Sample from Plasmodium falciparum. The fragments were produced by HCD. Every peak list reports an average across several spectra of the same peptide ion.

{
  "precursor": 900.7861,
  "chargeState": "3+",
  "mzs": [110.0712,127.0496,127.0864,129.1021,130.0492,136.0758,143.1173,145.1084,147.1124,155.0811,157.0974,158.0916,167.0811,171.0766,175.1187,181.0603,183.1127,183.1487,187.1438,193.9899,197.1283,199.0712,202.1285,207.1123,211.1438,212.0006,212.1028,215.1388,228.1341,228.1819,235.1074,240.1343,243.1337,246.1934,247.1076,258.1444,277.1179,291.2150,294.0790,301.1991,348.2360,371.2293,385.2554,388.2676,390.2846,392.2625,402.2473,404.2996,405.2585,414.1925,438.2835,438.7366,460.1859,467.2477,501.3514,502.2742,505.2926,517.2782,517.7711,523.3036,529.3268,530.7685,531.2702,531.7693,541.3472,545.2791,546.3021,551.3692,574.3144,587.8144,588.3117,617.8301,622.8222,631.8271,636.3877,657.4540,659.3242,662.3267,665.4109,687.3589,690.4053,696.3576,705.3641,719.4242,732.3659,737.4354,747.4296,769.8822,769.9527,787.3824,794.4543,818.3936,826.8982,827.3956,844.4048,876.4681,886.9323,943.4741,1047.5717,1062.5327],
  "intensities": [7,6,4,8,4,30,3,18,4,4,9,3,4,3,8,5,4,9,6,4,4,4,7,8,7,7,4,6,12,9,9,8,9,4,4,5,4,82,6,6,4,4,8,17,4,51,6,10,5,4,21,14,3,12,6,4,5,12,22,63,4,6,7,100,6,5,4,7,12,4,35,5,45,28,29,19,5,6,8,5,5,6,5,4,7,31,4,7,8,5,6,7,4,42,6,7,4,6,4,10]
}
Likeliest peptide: [iTRAQ4plex]-ADSK[iTRAQ4plex]GEGEISFEDFYTIMTK[iTRAQ4plex]
ID confidence: very strong
Mods: an iTRAQ 4-plex tag on the N-terminus, an iTRAQ 4-plex tag on K4 and an iTRAQ 4-plex tag on K20; Molecular formula: C112[13C]9H186N25[15N]3O39S; Calculated monoisotopic mass: 2699.3366 Da; Intensity explained: 61%; Cleavages seen: 15 of 19
Fragment assignments: 531.7693 b_8++ | 291.2150 y_1 | 523.3036 y_3 | 392.2625 y_2 | 622.8222 b_10-H2O++ | 827.3956 b_13++ | 588.3117 b_9++ | 737.4354 y_5 | 136.0758 immonium Y | 636.3877 y_4 | 631.8271 b_10++ | 145.1084 cleaved tag | 438.7366 b_6++ | 467.2477 b_7++ | 1062.5327 b_8 | 243.1337 internal EI | 235.1074 internal SF | 207.1123 internal SF-CO | 818.3936 b_13-H2O++ | 876.4681 b_6 | 769.8822 b_12++ | 215.1388 internal TI | 187.1438 internal TI-CO | 696.3576 b_11-H2O++ | 690.4053 b_4 | 505.2926 y_3-H2O | 705.3641 b_11++ | 277.1179 internal FE | 1047.5717 y_7 | 546.3021 internal SK[iTRAQ4plex]GE | 747.4296 b_5 | 197.1283 internal TI-H2O | 719.4242 y_5-H2O